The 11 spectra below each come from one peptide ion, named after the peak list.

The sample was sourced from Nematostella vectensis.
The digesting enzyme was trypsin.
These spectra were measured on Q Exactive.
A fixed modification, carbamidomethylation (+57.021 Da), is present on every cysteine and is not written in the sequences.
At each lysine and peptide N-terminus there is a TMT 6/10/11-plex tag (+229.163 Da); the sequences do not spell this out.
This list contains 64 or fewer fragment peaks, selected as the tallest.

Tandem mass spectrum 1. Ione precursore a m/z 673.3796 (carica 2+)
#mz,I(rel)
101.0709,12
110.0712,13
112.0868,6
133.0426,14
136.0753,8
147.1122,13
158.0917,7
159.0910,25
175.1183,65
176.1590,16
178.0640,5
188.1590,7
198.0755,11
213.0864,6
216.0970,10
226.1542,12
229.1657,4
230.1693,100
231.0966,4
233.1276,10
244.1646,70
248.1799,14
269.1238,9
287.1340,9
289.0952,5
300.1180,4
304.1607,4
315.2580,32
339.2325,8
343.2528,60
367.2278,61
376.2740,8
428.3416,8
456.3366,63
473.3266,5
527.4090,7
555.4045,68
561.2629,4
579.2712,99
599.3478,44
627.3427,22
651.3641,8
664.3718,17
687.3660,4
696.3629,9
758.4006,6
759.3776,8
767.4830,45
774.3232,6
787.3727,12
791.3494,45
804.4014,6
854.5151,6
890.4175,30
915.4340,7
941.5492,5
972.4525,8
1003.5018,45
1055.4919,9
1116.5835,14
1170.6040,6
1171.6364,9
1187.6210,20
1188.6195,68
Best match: LIVPDSSTER - 99%
Annotation: 112.0868 is Imm-R-NH3, 158.0917 is y1-NH3, 175.1183 is y1, 213.0864 is int PD, 230.1693 is tag ion, 231.0966 is int TE, 287.1340 is y2-NH3, 300.1180 is int PDS, 304.1607 is y2, 315.2580 is a1, 343.2528 is b1, 428.3416 is a2, 456.3366 is b2, 527.4090 is a3, 555.4045 is b3, 561.2629 is y5-H2O, 579.2712 is y5, 664.3718 is precursor-H2O(2+), 767.4830 is b5, 774.3232 is y7-NH3, 791.3494 is y7, 854.5151 is b6, 890.4175 is y8, 941.5492 is b7, 1003.5018 is y9, 1171.6364 is b9

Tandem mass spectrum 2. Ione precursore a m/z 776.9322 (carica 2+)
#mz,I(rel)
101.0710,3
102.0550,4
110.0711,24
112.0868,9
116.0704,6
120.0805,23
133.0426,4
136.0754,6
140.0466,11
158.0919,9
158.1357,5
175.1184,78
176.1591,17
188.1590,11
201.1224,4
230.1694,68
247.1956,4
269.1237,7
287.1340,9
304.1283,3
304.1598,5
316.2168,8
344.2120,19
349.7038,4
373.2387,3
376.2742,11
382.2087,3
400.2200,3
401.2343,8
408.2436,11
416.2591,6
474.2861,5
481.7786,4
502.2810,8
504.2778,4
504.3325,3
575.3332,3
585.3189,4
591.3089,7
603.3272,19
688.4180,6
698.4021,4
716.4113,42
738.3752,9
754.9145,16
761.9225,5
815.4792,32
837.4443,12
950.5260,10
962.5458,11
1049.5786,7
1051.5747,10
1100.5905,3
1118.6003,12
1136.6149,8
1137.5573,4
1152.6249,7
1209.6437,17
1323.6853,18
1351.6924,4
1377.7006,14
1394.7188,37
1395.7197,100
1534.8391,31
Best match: NGTTIVFSSIER - 99%
Annotation: 102.0550 is Imm-E, 112.0868 is Imm-R-NH3, 120.0805 is Imm-F, 158.0919 is y1-NH3, 175.1184 is y1, 201.1224 is int SI, 230.1694 is tag ion, 287.1340 is y2-NH3, 304.1598 is y2, 316.2168 is a1, 344.2120 is b1, 373.2387 is a2, 400.2200 is y3-NH3, 401.2343 is b2, 474.2861 is a3, 502.2810 is b3, 504.2778 is y4, 575.3332 is a4, 585.3189 is b4-H2O, 591.3089 is y5, 603.3272 is b4, 688.4180 is a5, 698.4021 is b5-H2O, 716.4113 is b5, 738.3752 is y6, 815.4792 is b6, 837.4443 is y7, 950.5260 is y8, 962.5458 is b7, 1049.5786 is b8, 1051.5747 is y9, 1118.6003 is b9-H2O, 1136.6149 is b9, 1152.6249 is y10, 1209.6437 is y11

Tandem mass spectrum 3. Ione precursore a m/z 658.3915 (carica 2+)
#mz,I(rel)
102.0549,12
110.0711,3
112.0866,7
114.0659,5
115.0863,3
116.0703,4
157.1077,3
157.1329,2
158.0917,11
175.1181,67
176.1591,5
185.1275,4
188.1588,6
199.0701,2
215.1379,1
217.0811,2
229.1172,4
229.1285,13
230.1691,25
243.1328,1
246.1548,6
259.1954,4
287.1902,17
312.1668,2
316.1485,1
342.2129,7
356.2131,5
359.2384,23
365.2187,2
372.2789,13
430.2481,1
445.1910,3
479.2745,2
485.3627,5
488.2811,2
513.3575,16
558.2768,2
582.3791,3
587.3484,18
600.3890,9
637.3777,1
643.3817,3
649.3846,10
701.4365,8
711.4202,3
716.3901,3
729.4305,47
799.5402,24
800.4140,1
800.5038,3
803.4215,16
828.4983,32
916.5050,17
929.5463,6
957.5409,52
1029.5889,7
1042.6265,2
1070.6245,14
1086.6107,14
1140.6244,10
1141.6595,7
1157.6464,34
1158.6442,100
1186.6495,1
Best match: GLISEVELAR - 99%
Annotation: 102.0549 is Imm-E, 112.0866 is Imm-R-NH3, 157.1077 is y1-H2O, 157.1329 is int LA-CO, 158.0917 is y1-NH3, 175.1181 is y1, 185.1275 is int LA, 199.0701 is int SE-H2O, 215.1379 is int EL-CO, 217.0811 is int SE, 229.1172 is int EV, 229.1285 is y2-NH3, 230.1691 is tag ion, 243.1328 is int EL, 246.1548 is y2, 259.1954 is a1, 287.1902 is b1, 316.1485 is int SEV, 342.2129 is y3-NH3, 359.2384 is y3, 372.2789 is a2, 445.1910 is int SEVE, 485.3627 is a3, 488.2811 is y4, 513.3575 is b3, 582.3791 is b4-H2O, 587.3484 is y5, 600.3890 is b4, 649.3846 is precursor-H2O(2+), 701.4365 is a5, 711.4202 is b5-H2O, 716.3901 is y6, 729.4305 is b5, 800.5038 is a6, 803.4215 is y7, 828.4983 is b6, 916.5050 is y8, 929.5463 is a7, 957.5409 is b7, 1029.5889 is y9, 1042.6265 is a8, 1070.6245 is b8, 1141.6595 is b9

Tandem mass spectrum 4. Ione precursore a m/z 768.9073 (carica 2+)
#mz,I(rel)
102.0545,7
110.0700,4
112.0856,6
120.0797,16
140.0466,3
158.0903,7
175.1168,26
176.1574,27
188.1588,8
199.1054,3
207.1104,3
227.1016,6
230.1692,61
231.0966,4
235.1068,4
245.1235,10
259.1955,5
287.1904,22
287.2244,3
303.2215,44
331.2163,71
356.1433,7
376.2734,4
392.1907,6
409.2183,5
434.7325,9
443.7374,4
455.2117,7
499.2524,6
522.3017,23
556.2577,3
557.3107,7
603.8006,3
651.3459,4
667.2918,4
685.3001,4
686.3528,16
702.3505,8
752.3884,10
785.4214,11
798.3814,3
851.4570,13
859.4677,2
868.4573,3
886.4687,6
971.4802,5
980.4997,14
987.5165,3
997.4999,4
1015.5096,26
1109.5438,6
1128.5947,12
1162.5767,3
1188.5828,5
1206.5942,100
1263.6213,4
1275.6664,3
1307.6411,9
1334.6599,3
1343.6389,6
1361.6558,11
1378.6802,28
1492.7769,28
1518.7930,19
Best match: TPEEVTELFSR - 99%
Annotation: 102.0545 is Imm-E, 112.0856 is Imm-R-NH3, 120.0797 is Imm-F, 158.0903 is y1-NH3, 175.1168 is y1, 199.1054 is int PE-CO, 207.1104 is int FS-CO, 227.1016 is int PE, 230.1692 is tag ion, 231.0966 is int TE, 235.1068 is int FS, 245.1235 is y2-NH3, 303.2215 is a1, 331.2163 is b1, 356.1433 is int PEE, 392.1907 is y3-NH3, 409.2183 is y3, 455.2117 is int PEEV, 522.3017 is y4, 556.2577 is int PEEVT, 557.3107 is b3, 603.8006 is y10(2+), 651.3459 is y5, 685.3001 is int PEEVTE, 686.3528 is b4, 752.3884 is y6, 785.4214 is b5, 851.4570 is y7, 868.4573 is b6-H2O, 886.4687 is b6, 980.4997 is y8, 987.5165 is a7, 997.4999 is b7-H2O, 1015.5096 is b7, 1109.5438 is y9, 1128.5947 is b8, 1188.5828 is y10-H2O, 1206.5942 is y10, 1275.6664 is b9

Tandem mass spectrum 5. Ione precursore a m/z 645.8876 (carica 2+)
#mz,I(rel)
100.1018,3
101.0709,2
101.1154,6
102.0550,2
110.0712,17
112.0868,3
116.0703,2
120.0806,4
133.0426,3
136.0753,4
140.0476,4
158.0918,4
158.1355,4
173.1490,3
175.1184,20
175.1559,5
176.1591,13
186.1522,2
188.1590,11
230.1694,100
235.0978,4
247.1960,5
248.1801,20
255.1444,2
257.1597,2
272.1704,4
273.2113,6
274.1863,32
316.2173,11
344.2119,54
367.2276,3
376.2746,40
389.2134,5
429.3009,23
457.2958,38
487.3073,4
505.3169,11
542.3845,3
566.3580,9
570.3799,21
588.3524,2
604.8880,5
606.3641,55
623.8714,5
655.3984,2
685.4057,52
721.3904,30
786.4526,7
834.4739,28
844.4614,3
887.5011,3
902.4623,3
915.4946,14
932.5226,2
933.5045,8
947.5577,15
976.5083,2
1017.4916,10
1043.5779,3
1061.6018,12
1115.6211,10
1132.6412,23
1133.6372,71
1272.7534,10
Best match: NIIDTEK - 99%
Annotation: 102.0550 is Imm-E, 230.1694 is tag ion, 316.2173 is a1, 344.2119 is b1, 376.2746 is y1, 429.3009 is a2, 457.2958 is b2, 487.3073 is y2-H2O, 505.3169 is y2, 542.3845 is a3, 570.3799 is b3, 588.3524 is y3-H2O, 606.3641 is y3, 685.4057 is b4, 721.3904 is y4, 786.4526 is b5, 834.4739 is y5, 887.5011 is a6, 915.4946 is b6, 947.5577 is y6

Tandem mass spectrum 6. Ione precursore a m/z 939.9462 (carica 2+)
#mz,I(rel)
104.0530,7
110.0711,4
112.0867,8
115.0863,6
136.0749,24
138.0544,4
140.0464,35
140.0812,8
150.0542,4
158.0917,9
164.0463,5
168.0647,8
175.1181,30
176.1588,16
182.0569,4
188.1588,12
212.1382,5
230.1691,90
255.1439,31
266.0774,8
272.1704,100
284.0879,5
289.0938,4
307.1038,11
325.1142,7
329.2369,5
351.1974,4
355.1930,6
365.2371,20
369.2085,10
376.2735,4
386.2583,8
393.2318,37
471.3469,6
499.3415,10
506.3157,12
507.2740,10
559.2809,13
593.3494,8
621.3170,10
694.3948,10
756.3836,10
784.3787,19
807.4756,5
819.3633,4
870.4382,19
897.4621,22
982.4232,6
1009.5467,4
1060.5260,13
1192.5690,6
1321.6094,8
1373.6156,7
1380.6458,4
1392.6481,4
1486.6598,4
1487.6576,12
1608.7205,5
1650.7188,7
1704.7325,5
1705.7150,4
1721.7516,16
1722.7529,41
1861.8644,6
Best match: YNGGYIYMEASEPR - 99%
Annotation: 104.0530 is Imm-M, 112.0867 is Imm-R-NH3, 136.0749 is Imm-Y, 158.0917 is y1-NH3, 175.1181 is y1, 230.1691 is tag ion, 255.1439 is y2-NH3, 272.1704 is y2, 365.2371 is a1, 393.2318 is b1, 507.2740 is b2, 559.2809 is y5, 621.3170 is b4, 756.3836 is a5, 784.3787 is b5, 819.3633 is y7, 897.4621 is b6, 982.4232 is y8, 1060.5260 is b7, 1486.6598 is y13

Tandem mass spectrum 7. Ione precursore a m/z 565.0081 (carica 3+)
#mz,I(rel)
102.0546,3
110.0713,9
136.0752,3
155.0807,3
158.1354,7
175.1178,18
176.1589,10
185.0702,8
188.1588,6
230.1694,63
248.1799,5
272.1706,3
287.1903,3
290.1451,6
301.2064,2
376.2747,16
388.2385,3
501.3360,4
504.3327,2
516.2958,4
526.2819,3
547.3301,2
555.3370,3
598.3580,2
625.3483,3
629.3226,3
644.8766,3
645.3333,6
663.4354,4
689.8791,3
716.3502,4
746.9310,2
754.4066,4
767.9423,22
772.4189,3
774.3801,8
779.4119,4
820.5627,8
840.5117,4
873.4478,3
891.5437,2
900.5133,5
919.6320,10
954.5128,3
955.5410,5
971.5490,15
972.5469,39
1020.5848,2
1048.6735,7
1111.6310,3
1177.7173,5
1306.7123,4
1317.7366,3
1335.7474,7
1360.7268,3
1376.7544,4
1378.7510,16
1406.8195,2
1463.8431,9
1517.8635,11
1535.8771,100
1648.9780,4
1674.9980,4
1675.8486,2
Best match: GTQEEVSKK - 90%
Annotation: 102.0546 is Imm-E, 230.1694 is tag ion, 287.1903 is b1, 376.2747 is y1, 388.2385 is b2, 516.2958 is b3, 644.8766 is y7-NH3(2+), 645.3333 is b4, 774.3801 is b5, 820.5627 is y3, 873.4478 is b6, 919.6320 is y4, 1048.6735 is y5, 1177.7173 is y6, 1317.7366 is b8, 1406.8195 is y8

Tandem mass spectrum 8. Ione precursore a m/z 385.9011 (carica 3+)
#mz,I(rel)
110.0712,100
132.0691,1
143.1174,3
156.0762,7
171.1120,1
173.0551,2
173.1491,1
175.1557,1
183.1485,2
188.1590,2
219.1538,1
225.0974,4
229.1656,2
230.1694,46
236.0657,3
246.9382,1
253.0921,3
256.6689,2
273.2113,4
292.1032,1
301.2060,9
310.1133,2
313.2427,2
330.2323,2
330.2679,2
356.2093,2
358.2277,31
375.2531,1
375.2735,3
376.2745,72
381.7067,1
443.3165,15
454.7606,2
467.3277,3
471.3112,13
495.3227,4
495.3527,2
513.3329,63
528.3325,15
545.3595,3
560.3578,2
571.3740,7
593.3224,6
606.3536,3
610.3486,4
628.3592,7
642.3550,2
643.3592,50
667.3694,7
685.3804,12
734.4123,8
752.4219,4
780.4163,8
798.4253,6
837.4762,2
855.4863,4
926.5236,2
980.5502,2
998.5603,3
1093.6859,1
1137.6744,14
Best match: AGIGDHK - 99%
Annotation: 110.0712 is Imm-H, 143.1174 is int GI-CO, 171.1120 is int GI, 173.0551 is int GD, 225.0974 is int DH-CO, 230.1694 is tag ion, 253.0921 is int DH, 273.2113 is a1, 301.2060 is b1, 310.1133 is int GDH, 330.2323 is a2, 358.2277 is b2, 376.2745 is y1, 381.7067 is b6-H2O(2+), 443.3165 is a3, 471.3112 is b3, 495.3227 is y2-H2O, 513.3329 is y2, 528.3325 is b4, 610.3486 is y3-H2O, 628.3592 is y3, 643.3592 is b5, 667.3694 is y4-H2O, 685.3804 is y4, 752.4219 is a6, 780.4163 is b6, 837.4762 is y6-H2O, 855.4863 is y6

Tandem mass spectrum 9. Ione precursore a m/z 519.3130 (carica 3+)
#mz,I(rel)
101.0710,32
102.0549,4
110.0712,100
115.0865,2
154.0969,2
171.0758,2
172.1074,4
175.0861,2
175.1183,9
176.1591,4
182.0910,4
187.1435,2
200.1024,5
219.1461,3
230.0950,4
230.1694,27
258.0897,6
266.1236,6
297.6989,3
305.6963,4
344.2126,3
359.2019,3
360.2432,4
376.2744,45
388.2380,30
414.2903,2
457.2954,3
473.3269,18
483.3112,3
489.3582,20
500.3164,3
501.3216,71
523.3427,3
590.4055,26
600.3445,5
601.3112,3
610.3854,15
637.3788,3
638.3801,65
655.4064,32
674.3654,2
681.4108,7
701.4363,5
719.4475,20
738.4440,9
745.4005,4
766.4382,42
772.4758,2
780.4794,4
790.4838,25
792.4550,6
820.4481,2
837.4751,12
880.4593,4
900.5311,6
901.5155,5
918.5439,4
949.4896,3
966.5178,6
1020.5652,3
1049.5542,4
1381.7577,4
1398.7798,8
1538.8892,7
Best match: GTIHQAETLK - 99%
Annotation: 101.0710 is Imm-Q, 102.0549 is Imm-E, 110.0712 is Imm-H, 172.1074 is int QA-CO, 200.1024 is int QA, 230.1694 is tag ion, 266.1236 is int HQ, 360.2432 is a2, 376.2744 is y1, 388.2380 is b2, 473.3269 is a3, 483.3112 is b3-H2O, 489.3582 is y2, 501.3216 is b3, 590.4055 is y3, 610.3854 is a4, 638.3801 is b4, 701.4363 is y4-H2O, 719.4475 is y4, 738.4440 is a5, 766.4382 is b5, 772.4758 is y5-H2O, 790.4838 is y5, 820.4481 is b6-NH3, 837.4751 is b6, 900.5311 is y6-H2O, 901.5155 is y6-NH3, 918.5439 is y6, 949.4896 is b7-NH3, 966.5178 is b7, 1049.5542 is b8-H2O

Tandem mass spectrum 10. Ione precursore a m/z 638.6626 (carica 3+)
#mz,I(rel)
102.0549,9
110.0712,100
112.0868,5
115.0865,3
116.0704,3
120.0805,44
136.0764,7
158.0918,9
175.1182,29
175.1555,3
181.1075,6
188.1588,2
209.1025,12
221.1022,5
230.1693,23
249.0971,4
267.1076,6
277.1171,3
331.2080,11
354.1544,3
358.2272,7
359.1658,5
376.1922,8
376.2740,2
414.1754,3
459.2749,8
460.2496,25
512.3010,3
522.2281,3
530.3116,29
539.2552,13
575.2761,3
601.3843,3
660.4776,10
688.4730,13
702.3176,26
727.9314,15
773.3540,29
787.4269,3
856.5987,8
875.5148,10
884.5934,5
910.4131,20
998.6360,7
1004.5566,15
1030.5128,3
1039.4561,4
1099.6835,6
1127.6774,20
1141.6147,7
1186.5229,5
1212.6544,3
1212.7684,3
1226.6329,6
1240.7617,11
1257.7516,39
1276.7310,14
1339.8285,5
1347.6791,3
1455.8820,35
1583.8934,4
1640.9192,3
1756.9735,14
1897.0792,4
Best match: QTAVVFEHAYYGGSR - 99%
Annotation: 102.0549 is Imm-E, 110.0712 is Imm-H, 112.0868 is Imm-R-NH3, 120.0805 is Imm-F, 136.0764 is Imm-Y, 158.0918 is y1-NH3, 175.1182 is y1, 181.1075 is int HA-CO, 209.1025 is int HA, 230.1693 is tag ion, 249.0971 is int EH-H2O, 267.1076 is int EH, 277.1171 is int FE, 358.2272 is b1, 359.1658 is y4-NH3, 376.1922 is y4, 414.1754 is int FEH, 459.2749 is b2, 512.3010 is b3-H2O, 522.2281 is y5-NH3, 530.3116 is b3, 539.2552 is y5, 702.3176 is y6, 773.3540 is y7, 875.5148 is b6, 910.4131 is y8, 1004.5566 is b7, 1039.4561 is y9, 1141.6147 is b8, 1186.5229 is y10, 1212.6544 is b9

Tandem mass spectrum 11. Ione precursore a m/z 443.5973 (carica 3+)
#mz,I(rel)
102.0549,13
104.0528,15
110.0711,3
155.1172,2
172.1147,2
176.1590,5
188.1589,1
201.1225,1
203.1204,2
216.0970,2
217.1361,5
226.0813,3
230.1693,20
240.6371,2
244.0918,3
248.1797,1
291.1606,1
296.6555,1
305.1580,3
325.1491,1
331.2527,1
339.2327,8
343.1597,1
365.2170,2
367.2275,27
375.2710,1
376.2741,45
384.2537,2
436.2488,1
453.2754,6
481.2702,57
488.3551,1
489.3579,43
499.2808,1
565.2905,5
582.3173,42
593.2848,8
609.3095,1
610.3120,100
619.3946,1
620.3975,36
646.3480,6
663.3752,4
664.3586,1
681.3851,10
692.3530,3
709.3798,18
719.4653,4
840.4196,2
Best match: HNEVMLK - 99%
Annotation: 102.0549 is Imm-E, 104.0528 is Imm-M, 110.0711 is Imm-H, 216.0970 is int NE-CO, 226.0813 is int NE-H2O, 230.1693 is tag ion, 244.0918 is int NE, 296.6555 is b3-H2O(2+), 325.1491 is int NEV-H2O, 339.2327 is a1, 343.1597 is int NEV, 367.2275 is b1, 376.2741 is y1, 453.2754 is a2, 481.2702 is b2, 489.3579 is y2, 582.3173 is a3, 593.2848 is b3-NH3, 610.3120 is b3, 620.3975 is y3, 681.3851 is a4, 692.3530 is b4-NH3, 709.3798 is b4, 719.4653 is y4, 840.4196 is b5